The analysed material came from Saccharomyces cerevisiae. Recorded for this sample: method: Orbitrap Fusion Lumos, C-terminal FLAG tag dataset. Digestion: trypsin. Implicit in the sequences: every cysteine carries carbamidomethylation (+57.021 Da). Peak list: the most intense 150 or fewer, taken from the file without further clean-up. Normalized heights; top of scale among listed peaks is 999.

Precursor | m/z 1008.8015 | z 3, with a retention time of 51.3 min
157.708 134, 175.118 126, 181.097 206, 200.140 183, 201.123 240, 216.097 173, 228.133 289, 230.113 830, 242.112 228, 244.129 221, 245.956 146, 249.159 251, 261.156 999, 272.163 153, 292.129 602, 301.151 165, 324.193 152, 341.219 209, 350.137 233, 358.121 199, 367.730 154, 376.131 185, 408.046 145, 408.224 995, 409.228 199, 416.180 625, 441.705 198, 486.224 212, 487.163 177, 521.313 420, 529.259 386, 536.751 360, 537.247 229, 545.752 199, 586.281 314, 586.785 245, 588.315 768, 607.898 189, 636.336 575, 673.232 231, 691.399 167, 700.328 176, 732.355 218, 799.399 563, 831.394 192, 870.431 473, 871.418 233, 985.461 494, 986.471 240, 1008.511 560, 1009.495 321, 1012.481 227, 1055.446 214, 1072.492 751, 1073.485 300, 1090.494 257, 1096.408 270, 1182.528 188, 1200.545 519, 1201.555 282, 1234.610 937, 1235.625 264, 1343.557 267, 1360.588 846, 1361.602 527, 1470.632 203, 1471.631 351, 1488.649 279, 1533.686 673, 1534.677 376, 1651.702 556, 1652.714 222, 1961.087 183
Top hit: TQADISNTSATVAIYQCSQDAYDLFNK (confident)
Elemental formula: C129H198N34O48S
Precursor mass error: +0.3 ppm
Share of listed intensity explained: 57%
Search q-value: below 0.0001
From protein: Pleiotropic ABC efflux transporter of multiple drugs (PDR5, P33302)
Position in protein: 353-379
Observed mass: 3023.383 Da
Assignments:
201.123 internal-IS
216.097 internal-NT
230.113 b2
244.129 y2-NH3
261.156 y2
292.129 internal-YQ
301.151 b3
350.137 internal-DAY
376.131 internal-QCS
408.224 y3
409.228 y3 isotope
416.180 b4
521.313 y4
529.259 b5
636.336 y5
799.399 y6
831.394 b8
870.431 y7
985.461 y8
986.471 y8 isotope
1072.492 b11-H2O
1090.494 b11
1182.528 y10-H2O
1200.545 y10
1201.555 y10 isotope
1343.557 y11-NH3
1360.588 y11
1361.602 y11 isotope
1470.632 y12-H2O
1471.631 y12-NH3
1488.649 y12
1651.702 y13
1652.714 y13 isotope